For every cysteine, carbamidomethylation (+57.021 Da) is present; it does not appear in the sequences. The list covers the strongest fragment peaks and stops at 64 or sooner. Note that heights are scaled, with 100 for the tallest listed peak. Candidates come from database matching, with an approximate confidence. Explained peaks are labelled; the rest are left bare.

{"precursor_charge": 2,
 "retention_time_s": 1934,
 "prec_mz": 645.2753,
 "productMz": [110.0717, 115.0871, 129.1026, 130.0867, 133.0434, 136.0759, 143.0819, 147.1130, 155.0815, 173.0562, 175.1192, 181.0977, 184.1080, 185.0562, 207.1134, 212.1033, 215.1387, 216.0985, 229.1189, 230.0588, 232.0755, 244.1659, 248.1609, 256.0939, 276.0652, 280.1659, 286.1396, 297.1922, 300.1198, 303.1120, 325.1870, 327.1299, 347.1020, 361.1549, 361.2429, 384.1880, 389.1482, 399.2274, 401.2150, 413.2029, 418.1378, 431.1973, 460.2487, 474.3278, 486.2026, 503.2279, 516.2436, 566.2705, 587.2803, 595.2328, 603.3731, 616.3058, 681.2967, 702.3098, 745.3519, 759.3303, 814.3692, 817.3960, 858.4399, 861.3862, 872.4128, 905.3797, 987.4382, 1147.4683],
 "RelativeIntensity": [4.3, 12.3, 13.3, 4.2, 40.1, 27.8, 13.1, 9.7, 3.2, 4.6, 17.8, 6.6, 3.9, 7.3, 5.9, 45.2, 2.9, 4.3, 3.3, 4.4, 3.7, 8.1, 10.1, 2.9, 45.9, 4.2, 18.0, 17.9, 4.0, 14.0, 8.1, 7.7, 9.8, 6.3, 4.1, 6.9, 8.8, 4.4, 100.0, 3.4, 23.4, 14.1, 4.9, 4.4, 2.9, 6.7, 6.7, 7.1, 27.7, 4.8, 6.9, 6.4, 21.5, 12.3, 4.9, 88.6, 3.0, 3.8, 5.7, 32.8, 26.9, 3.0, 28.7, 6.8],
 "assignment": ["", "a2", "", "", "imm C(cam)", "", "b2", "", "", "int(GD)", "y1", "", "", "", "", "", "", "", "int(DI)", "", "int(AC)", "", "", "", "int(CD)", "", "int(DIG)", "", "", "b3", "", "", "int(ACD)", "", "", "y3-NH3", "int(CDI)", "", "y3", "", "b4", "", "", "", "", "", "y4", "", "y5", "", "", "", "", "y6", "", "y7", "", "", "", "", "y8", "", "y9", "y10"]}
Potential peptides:
1. AACDIGDADPER, confident
Modified residues: only the fixed ones
Molecular formula: C50H80N16O22S
Monoisotopic mass: 1288.5354 Da
Share of listed intensity explained: 59%
Source protein: Cytosol aminopeptidase domain-containing protein (GEV33_010855, A0A8J6HD87)
Order not fixed by the main ion series: P10-E11

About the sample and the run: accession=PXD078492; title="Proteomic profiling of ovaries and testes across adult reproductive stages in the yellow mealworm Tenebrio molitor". The sample is from Tenebrio molitor. Gonad proteins digested to peptides; EASY-nLC 1200 with C18 trap and 15 cm analytical column, 120-min gradient, Q Exactive HF, data-dependent acquisition. The sample: material: ovary; time: 1 days post-eclosion. Protease: trypsin. Which instrument and fragmentation? Q Exactive HF and HCD.